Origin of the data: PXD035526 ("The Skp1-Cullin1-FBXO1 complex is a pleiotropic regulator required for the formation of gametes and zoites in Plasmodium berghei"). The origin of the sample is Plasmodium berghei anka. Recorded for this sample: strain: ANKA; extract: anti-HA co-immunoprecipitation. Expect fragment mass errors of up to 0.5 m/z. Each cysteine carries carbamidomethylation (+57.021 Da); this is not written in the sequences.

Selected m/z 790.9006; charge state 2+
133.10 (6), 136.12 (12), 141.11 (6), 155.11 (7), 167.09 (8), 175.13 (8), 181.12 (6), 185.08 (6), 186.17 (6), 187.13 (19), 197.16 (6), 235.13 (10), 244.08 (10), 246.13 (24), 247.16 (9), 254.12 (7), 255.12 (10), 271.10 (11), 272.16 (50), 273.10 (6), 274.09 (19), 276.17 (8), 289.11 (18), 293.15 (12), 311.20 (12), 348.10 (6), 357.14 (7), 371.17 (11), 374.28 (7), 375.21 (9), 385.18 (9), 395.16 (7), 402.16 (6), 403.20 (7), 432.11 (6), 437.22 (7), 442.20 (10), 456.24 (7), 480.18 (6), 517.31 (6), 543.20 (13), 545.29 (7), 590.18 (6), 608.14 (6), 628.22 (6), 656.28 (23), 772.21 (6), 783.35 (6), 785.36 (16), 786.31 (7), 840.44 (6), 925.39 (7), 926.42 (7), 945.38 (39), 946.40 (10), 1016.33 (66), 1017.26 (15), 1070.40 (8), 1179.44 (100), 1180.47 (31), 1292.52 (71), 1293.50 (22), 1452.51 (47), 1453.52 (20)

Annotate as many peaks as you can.
- y1 +R, 175.13
- y2 +P, 272.16
- y3 +V, 371.17
- y4 +A, 442.20
- y5 +T, 543.20
- y6 +L, 656.28
- y7 +E, 785.36
- y8 +C, 945.38
- y9 +A, 1016.33
- y10 +Y, 1179.44
- y10²⁺, 590.18
- y11 +I, 1292.52
- y12 +C, 1452.51
- b2 +KC, 289.11
- b3 +I, 402.16
- b7, 925.39
- y2-H2O, 254.12
- y2-NH3, 255.12
- b2-H2O, 271.10
- b3-NH3, 385.18
- a5, 608.14
- Imm-Y, 136.12
- y7 isotope, 786.31
- y8 isotope, 946.40
- y9 isotope, 1017.26
- y10 isotope, 1180.47
- y11 isotope, 1293.50
- y12 isotope, 1453.52

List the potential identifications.
KCIYACELTAVPR
Certainty: 0.99
Runners-up: none

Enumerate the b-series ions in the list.
b2, b3 and b7.

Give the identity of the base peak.
For m/z 1179.44, the assignment is y10: the last 10 residues (YACELTAVPR), charge 1+.